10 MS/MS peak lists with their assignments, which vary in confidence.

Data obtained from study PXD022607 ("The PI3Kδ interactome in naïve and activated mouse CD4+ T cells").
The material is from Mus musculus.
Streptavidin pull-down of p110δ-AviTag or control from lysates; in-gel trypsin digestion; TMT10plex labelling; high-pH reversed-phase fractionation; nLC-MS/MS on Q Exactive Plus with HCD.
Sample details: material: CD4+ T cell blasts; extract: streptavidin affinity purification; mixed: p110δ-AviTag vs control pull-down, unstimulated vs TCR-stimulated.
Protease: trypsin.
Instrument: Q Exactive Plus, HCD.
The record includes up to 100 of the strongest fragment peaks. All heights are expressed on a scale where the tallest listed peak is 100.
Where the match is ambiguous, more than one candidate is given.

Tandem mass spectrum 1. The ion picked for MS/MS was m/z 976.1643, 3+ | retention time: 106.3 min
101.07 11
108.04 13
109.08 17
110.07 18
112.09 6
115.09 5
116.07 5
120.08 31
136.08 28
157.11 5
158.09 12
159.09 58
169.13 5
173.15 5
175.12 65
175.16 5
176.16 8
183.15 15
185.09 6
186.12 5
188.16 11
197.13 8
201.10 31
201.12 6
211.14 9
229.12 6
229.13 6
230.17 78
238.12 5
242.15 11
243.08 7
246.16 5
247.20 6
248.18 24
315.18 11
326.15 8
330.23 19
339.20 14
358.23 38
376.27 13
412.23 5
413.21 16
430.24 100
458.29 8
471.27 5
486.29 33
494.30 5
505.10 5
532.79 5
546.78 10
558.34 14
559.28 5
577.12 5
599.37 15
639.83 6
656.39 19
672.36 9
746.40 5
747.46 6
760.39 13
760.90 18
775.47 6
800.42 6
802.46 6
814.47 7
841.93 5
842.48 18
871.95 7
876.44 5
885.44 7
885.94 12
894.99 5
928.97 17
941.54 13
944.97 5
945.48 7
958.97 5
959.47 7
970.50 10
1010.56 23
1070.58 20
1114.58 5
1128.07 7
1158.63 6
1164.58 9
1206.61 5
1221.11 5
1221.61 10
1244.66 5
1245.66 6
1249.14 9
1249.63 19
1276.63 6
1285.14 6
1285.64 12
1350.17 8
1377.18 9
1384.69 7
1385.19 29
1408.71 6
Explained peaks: none made
Shortlist: no confident match
Measured neutral mass: 2925.471 Da

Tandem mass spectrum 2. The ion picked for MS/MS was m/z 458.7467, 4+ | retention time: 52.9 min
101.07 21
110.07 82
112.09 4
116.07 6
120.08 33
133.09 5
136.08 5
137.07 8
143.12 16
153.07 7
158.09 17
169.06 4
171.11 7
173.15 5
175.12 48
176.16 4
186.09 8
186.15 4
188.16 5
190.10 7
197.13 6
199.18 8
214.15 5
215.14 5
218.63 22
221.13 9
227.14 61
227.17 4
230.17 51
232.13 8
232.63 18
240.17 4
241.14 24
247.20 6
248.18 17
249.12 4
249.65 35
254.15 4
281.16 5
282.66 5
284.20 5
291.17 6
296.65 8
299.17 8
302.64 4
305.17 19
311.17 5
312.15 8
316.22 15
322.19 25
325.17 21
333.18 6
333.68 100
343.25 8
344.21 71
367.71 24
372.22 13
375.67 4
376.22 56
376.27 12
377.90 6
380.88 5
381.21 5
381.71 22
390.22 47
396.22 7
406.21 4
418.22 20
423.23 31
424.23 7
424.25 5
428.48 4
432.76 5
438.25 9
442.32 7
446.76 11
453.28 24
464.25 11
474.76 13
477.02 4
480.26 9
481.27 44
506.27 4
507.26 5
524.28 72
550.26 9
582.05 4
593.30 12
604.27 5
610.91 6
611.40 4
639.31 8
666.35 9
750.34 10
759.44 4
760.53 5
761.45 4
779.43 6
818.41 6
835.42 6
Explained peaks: imm. H = 110.07; b1 = 344.21; tag ion = 230.17; y1 = 175.12; b2 = 481.27; imm. F = 120.08; y2 = 322.19; a2 = 453.28; b2^2+ = 241.14; imm. Q = 101.07; b2-17^2+ = 232.63; y1-17 = 158.09; a1 = 316.22; b2-17 = 464.25; b2-18^2+ = 232.13; y6 = 835.42; imm. Y = 136.08; imm. R-17 = 112.09
Shortlist:
1. (tmt)-NHPRVYQNRDFR selected as M+1 (99%)
Molecular formula: C77[13C]4H124N27[15N]O21
Measured neutral mass: 1830.958 Da (M+1 peak)

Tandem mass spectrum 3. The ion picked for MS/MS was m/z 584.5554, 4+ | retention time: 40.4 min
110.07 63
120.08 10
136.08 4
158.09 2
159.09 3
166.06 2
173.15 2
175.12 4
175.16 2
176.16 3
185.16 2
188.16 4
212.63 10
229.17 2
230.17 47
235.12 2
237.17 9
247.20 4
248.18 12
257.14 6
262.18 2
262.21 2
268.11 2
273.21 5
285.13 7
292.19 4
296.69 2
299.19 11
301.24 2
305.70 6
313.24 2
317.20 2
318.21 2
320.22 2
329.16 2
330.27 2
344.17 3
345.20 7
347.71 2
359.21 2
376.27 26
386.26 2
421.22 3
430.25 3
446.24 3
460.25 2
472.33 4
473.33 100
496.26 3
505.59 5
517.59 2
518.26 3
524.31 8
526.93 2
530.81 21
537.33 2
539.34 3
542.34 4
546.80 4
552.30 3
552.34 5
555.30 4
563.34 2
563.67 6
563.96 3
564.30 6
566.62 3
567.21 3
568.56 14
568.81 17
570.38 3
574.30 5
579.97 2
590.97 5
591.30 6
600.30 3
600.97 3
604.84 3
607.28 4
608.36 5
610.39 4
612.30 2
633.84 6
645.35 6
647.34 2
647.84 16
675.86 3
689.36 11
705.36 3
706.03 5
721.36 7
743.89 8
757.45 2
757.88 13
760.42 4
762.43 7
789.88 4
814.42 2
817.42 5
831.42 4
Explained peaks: y2 = 473.33; imm. H = 110.07; tag ion = 230.17; y1 = 376.27; precursor-64^4+ isotope = 568.81; b7^2+ = 647.84; precursor-64^4+ = 568.56; imm. F = 120.08; y2^2+ = 237.17; b1 = 345.20; b8^2+ = 721.36; internal HF = 285.13; y3^2+ = 305.70; internal HF-28 = 257.14; y9^3+ = 564.30; b3 = 574.30; b9^2+ = 789.88; y3 = 610.39; b2 = 446.24; b9^3+ = 526.93; internal HP = 235.12; y4 = 757.45; a1 = 317.20
Shortlist:
1. (tmt)-DTQAM(diox)K(tmt)EM(ox)HFHPK(tmt) (90%)
Molecular formula: C93[13C]12H166N23[15N]3O29S2
Measured neutral mass: 2334.192 Da

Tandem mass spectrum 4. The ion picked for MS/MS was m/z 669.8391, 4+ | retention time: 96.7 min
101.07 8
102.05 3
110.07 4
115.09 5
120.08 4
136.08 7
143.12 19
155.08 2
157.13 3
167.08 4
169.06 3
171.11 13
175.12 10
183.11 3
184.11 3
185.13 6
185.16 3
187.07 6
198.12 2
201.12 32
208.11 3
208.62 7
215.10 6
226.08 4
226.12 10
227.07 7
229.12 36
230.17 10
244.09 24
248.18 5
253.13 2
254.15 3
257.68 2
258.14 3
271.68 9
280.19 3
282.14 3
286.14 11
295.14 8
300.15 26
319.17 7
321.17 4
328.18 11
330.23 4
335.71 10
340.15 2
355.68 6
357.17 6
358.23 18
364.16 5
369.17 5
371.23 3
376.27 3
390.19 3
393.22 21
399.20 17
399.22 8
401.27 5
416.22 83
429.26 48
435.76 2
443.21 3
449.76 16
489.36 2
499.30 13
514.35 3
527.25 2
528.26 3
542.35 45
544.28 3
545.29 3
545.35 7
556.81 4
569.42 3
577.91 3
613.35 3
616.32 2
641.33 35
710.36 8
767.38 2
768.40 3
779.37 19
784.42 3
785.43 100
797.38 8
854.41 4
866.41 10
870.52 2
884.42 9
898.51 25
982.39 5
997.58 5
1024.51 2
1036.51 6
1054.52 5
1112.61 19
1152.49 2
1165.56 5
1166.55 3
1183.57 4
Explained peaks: b5 = 785.43; y4 = 416.22; b2 = 429.26; b3 = 542.35; internal DL = 229.12; y6 = 641.33; internal LS = 201.12; internal DLA = 300.15; b6 = 898.51; internal QD = 244.09; internal AV-28 = 143.12; b8 = 1112.61; b1 = 358.23; y4-17 = 399.20; internal AV = 171.11; internal DLV = 328.18; internal VEG = 286.14; tag ion = 230.17; y1 = 175.12; internal PQ = 226.12; y9-98 = 884.42; y7-98 = 710.36; internal VDLA = 399.22; y8-98 = 797.38; imm. Q = 101.07; y3 = 319.17; y4^2+ = 208.62; internal LQD = 357.17; internal EG = 187.07; y7-98^2+ = 355.68; internal AL = 185.13; internal VD = 215.10; b7 = 997.58; y9 = 982.39; y11-98 = 1054.52; a2 = 401.27; y6^2+ = 321.17; y12-98 = 1183.57; a1 = 330.23; internal DLVD = 443.21; internal EG-18 = 169.06; internal AL-28 = 157.13; imm. E = 102.05; internal LS-18 = 183.11; internal GLS = 258.14; a3 = 514.35; y5 = 544.28; internal PG = 155.08; a6 = 870.52; internal PQ-28 = 198.12; y5-17 = 527.25; y11 = 1152.49
Shortlist:
1. (tmt)-QALQDLVDLAVEGLSSS(ph)PQPGSR (99%)
Molecular formula: C108[13C]4H188N30[15N]O42P
Measured neutral mass: 2675.327 Da

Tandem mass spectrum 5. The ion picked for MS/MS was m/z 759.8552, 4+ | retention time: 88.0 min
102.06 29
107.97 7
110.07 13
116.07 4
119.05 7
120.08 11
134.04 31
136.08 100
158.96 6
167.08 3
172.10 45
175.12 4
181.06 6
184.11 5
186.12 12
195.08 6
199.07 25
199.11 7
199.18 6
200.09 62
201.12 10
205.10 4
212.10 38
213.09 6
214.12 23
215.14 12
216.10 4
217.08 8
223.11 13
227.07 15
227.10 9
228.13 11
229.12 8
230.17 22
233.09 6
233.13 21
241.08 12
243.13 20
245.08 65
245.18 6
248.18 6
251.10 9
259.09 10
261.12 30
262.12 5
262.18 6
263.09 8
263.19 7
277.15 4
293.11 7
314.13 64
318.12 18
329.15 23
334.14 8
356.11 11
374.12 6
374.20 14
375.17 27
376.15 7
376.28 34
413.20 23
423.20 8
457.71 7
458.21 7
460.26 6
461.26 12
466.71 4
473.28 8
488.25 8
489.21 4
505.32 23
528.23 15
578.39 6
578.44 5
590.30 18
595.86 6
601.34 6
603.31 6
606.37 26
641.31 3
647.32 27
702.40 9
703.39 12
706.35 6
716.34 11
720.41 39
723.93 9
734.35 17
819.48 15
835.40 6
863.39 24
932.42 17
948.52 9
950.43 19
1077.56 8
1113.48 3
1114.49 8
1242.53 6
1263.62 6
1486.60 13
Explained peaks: imm. Y = 136.08; y2-18 = 245.08; y1 = 134.04; imm. E = 102.06; internal PNY = 375.17; b5 = 647.32; b7 = 863.39; tag ion = 230.17; b8 = 950.43; b4 = 590.30; b6 = 734.35; b8-18 = 932.42; internal PYL = 374.20; b12 = 1486.60; b3 = 461.26; b6-18 = 716.34; internal EED-18 = 356.11; y2 = 263.09; internal PNYL = 488.25; b9 isotope = 1114.49; internal PYLV = 473.28; internal DPY = 376.15; a7 = 835.40; internal EED = 374.12; b10 = 1242.53; internal PNYLL = 601.34; a6 = 706.35; internal NPNY = 489.21; b9 = 1113.48
Shortlist:
1. (tmt)-GSSEGSESYEEDPYLVVNPNYLLED selected as M+2 (85%)
2. something else (15%)
Molecular formula: C130[13C]4H197N28[15N]O51
Measured neutral mass: 3035.392 Da (M+2 peak)

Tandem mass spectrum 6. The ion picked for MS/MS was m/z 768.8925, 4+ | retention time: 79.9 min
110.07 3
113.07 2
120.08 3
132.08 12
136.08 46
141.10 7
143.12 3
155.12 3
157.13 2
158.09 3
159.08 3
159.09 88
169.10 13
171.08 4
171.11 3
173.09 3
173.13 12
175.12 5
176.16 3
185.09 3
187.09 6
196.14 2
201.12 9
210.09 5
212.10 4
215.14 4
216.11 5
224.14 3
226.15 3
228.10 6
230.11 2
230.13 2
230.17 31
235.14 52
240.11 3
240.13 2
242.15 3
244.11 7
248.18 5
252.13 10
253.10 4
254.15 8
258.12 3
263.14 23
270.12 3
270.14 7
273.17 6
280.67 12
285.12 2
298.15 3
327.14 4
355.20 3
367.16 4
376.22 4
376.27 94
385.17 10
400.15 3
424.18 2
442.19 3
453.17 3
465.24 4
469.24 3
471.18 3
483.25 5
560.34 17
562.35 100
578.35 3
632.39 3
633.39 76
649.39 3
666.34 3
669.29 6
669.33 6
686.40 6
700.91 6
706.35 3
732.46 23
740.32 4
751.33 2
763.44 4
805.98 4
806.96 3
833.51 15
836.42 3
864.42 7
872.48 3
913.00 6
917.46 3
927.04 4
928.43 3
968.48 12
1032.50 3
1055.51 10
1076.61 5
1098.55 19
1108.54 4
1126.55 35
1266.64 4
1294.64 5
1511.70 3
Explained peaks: y2 = 562.35; y1 = 376.27; imm. W = 159.09; y3 = 633.39; a2 = 235.14; imm. Y = 136.08; b10 = 1126.55; tag ion = 230.17; y4 = 732.46; b2 = 263.14; a10 = 1098.55; y5 = 833.51; internal AP = 169.10; b8 = 968.48; internal TV-28 = 173.13; b9 = 1055.51; internal PATD = 385.17; internal PAT-18 = 252.13; internal TV = 201.12; internal GW = 244.11; internal AP-28 = 141.10; internal PAT = 270.14; y2-17^2+ = 273.17; internal GW-28 = 216.11; b12 = 1294.64; y7 = 1076.61; a12 = 1266.64; b3 = 376.22; b10-18 = 1108.54; internal GTA-18 = 212.10; internal LT = 215.14; internal LG-28 = 143.12; internal LG = 171.11; internal AW = 258.12; b7-17 = 836.42; internal AT = 173.09; internal PATDG = 442.19; internal TG = 159.08; internal ALG = 242.15; internal GTA = 230.11; internal AW-28 = 230.13; internal APA = 240.13
Shortlist:
1. YVLTGRYDSAPATDGSGTALGWTVAWK(tmt) (90%)
Molecular formula: C137[13C]4H211N34[15N]O42
Measured neutral mass: 3071.541 Da

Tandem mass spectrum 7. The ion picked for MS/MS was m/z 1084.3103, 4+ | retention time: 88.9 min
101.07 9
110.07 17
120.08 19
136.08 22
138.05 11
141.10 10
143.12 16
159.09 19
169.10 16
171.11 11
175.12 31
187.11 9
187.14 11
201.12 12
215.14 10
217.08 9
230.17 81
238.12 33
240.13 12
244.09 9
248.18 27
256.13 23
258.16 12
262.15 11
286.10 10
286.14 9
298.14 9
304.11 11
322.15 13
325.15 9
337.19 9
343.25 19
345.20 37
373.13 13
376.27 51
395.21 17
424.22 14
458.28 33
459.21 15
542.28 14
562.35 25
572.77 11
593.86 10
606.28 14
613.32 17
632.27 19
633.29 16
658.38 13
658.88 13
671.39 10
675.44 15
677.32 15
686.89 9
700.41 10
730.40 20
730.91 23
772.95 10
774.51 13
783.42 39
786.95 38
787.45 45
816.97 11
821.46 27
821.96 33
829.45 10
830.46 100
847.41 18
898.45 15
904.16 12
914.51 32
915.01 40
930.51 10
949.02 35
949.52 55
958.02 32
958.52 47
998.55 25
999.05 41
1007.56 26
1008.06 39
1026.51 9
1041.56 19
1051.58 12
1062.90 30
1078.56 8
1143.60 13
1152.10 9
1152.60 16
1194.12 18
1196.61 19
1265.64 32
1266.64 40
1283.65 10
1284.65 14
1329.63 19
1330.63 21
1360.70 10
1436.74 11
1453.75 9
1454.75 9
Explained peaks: b11^2+ = 830.46; tag ion = 230.17; b14-18^2+ isotope = 949.52; b14^2+ isotope = 958.52; b10^2+ isotope = 787.45; b15-17^2+ = 999.05; b13^2+ isotope = 915.01; b15^2+ isotope = 1008.06; b10^2+ = 786.95; b14-18^2+ = 949.02; b2 = 458.28; internal SPA-18 = 238.12; b11-18^2+ isotope = 821.96; b13^2+ = 914.51; b14^2+ = 958.02; y1 = 175.12; b11-18^2+ = 821.46; b15^2+ = 1007.56; b15-18^2+ = 998.55; b9^2+ isotope = 730.91; internal SPA = 256.13; b9^2+ = 730.40; imm. F = 120.08; b1 = 343.25; b19-17^2+ = 1194.12; imm. H = 110.07; b18^2+ isotope = 1152.60; b7^2+ isotope = 658.88; b18-17^2+ = 1143.60; b7^2+ = 658.38; b24-17^2+ = 1436.74; internal SDT = 304.11; b6^2+ = 593.86; b5 = 829.45; b4 = 700.41; internal SDT-18 = 286.10; b8^2+ = 686.89; internal DLG = 286.14; imm. Q = 101.07; b18^2+ = 1152.10
Shortlist:
1. (tmt)-LDLEEK(tmt)EGSLSPASVSSDTLSDLGISGLQDGLAFHMR selected as M+1 (90%)
Molecular formula: C181[13C]8H308N46[15N]2O65S
Measured neutral mass: 4333.212 Da (M+1 peak)

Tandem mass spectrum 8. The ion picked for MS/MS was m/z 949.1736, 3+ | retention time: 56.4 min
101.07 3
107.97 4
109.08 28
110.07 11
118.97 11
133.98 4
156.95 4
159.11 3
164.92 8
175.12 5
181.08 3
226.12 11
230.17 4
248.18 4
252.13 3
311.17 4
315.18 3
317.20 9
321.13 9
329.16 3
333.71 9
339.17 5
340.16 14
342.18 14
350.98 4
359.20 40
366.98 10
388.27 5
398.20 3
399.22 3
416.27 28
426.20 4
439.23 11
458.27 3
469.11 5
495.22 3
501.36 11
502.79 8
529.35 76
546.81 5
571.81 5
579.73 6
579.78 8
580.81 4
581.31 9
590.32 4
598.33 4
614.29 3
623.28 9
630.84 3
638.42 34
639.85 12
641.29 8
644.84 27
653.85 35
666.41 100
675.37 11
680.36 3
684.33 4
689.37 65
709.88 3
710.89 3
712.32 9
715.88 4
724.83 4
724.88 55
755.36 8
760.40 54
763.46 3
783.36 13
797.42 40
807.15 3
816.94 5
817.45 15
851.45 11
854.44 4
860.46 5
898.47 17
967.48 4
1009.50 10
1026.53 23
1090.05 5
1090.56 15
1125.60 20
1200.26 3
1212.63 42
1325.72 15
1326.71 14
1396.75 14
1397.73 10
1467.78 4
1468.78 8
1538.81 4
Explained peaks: b4 = 666.41; b3 = 529.35; b12^2+ = 689.37; b13^2+ = 724.88; b14^2+ = 760.40; y11 = 1212.63; y7 = 797.42; y3 = 359.20; b11^2+ = 653.85; a4 = 638.42; b2 = 416.27; b11-18^2+ = 644.84; y9 = 1026.53; y10 = 1125.60; y8 = 898.47; y12 = 1325.72; b15^2+ isotope = 817.45; y22^2+ isotope = 1090.56; internal PQN = 340.16; y13 = 1396.75; y3-17 = 342.18; internal PQNV = 439.23; imm. H = 110.07; internal PQ = 226.12; a3 = 501.36; b16-18^2+ = 851.45; y9-17 = 1009.50; b1 = 317.20; b4^2+ = 333.71; b10-18^2+ isotope = 581.31; b8^2+ = 502.79; y14 isotope = 1468.78; a2 = 388.27; internal PPGS = 339.17; b15^2+ = 816.94; y1 = 175.12; b16^2+ = 860.46; y22^2+ = 1090.05; y15 = 1538.81; internal PPGSS = 426.20; tag ion = 230.17; b10-18^2+ = 580.81; y14 = 1467.78; internal NVP = 311.17; b13-18^2+ = 715.88; b5 = 763.46; imm. Q = 101.07; y4 = 458.27; internal NVPS = 398.20; internal PPG = 252.13; b12-18^2+ = 680.36; y7^2+ = 399.22
Shortlist:
1. (tmt)-SVLHPPGSSSQAAAISVQTPQNVPSR selected as M+1 (99%)
Molecular formula: C119[13C]4H203N36[15N]O40
Measured neutral mass: 2844.499 Da (M+1 peak)

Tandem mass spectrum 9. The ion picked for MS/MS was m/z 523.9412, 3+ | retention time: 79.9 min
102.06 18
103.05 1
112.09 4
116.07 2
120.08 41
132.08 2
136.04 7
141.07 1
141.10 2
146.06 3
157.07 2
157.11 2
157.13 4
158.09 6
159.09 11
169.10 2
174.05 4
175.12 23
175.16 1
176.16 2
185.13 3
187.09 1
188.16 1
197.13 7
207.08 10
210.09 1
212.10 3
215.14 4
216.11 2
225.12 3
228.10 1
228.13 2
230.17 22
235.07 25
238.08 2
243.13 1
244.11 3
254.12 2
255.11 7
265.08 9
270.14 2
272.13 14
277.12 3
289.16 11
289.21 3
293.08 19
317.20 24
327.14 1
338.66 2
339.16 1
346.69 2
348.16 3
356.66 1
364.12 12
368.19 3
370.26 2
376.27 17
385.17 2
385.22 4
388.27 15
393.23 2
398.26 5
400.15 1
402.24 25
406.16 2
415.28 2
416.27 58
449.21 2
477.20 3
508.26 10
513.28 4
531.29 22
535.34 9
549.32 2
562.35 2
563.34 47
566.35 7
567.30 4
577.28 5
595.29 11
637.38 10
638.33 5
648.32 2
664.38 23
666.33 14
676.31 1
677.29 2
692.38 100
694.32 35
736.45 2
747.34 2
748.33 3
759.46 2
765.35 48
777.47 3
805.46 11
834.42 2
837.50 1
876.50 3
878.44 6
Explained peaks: b4 = 692.38; b2 = 416.27; y6 = 765.35; b3 = 563.34; imm. F = 120.08; y5 = 694.32; y3 = 402.24; internal AM(diox) = 235.07; b1 = 317.20; a4 = 664.38; y1 = 175.12; tag ion = 230.17; y4 = 531.29; internal M(diox)E = 293.08; imm. E = 102.06; a2 = 388.27; y2-17 = 272.13; internal AM(diox)E = 364.12; y2 = 289.16; b5 = 805.46; internal AM(diox)-28 = 207.08; a3 = 535.34; internal M(diox)E-28 = 265.08; y7 = 878.44; y1-17 = 158.09; b2-18 = 398.26; internal EI-28 = 215.14; y3-17 = 385.22; y4-18 = 513.28; imm. R-17 = 112.09; internal IA-28 = 157.13; a5 = 777.47; b6 = 876.50; a1 = 289.21; y6-17 = 748.33; internal IA = 185.13; internal FE = 277.12; internal IAM(diox) = 348.16; internal EIAM(diox) = 477.20; internal EI-18 = 225.12; internal M(diox)EL = 406.16; internal LN = 228.13; y1-18 = 157.11; y6-18 = 747.34; y5-18^2+ = 338.66; y5-17 = 677.29; internal EI = 243.13; y5-18 = 676.31
Shortlist:
1. (tmt)-SVFEIAM(diox)ELNR (90%)
Molecular formula: C65[13C]4H113N16[15N]O22S
Measured neutral mass: 1568.802 Da

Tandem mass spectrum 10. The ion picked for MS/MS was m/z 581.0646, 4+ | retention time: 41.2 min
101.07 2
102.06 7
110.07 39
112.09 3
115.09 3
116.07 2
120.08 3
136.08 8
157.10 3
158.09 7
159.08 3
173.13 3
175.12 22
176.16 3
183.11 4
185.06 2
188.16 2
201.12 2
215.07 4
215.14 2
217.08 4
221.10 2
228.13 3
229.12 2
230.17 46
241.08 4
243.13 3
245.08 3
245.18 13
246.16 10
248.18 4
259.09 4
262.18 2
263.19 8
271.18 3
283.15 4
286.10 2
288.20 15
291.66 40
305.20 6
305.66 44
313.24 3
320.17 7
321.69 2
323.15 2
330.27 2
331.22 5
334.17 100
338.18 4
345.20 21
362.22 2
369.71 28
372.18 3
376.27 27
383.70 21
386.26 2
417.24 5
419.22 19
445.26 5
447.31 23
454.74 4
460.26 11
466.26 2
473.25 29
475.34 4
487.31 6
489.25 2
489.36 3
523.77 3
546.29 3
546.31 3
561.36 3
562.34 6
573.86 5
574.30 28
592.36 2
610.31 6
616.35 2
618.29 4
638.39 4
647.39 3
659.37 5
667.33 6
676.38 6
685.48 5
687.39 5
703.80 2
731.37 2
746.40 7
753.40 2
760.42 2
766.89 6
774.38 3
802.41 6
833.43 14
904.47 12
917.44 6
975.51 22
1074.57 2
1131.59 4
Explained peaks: tag ion = 230.17; b3 = 574.30; y1 = 376.27; y2 = 447.31; b2 = 460.26; imm. E = 102.06; y4 = 676.38; y3 = 562.34; b9^2+ = 766.89; b5 = 802.41; b6 = 917.44; b1 = 331.22; y6^2+ = 573.86; b4 = 687.39; y7^2+ = 638.39; a3 = 546.31; y9^2+ = 760.42
Shortlist:
1. (tmt)-TENLDDEEK(tmt)LNN(deam)AK(tmt) (85%)
2. (tmt)-TENLDDEEK(tmt)LN(deam)NAK(tmt) (15%)
Too few site-determining ions to place the modification firmly.
Molecular formula: C90[13C]12H168N21[15N]3O36
Measured neutral mass: 2320.229 Da